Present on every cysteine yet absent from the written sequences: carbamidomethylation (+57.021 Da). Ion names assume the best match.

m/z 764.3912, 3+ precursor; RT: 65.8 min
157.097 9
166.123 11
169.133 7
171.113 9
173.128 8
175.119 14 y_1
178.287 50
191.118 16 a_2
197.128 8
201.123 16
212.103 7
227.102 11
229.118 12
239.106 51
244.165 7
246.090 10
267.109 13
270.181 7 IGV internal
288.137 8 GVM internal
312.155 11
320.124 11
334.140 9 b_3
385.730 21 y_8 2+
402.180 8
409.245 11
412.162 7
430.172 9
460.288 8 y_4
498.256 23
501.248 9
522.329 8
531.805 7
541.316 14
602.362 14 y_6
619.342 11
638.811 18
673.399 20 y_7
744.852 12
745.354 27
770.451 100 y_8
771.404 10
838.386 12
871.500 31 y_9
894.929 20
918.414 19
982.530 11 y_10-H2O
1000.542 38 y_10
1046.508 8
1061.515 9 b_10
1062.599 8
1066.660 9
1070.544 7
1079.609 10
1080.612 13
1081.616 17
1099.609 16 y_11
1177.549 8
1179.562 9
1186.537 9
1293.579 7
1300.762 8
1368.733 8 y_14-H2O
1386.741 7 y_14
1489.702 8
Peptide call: AFDESIEIGVMVETPAAATIAR - 0.99
Modified residues: none
Monoisotopic mass: 2290.1515 Da
Precursor error: +0.1 ppm
Species: Escherichia coli
Stretches of unproven order: A1-D3, E4-I8, G9-V10, T19-A21

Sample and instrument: Derived from Escherichia coli. Enzyme: trypsin. MS instrument: Orbitrap Fusion Lumos.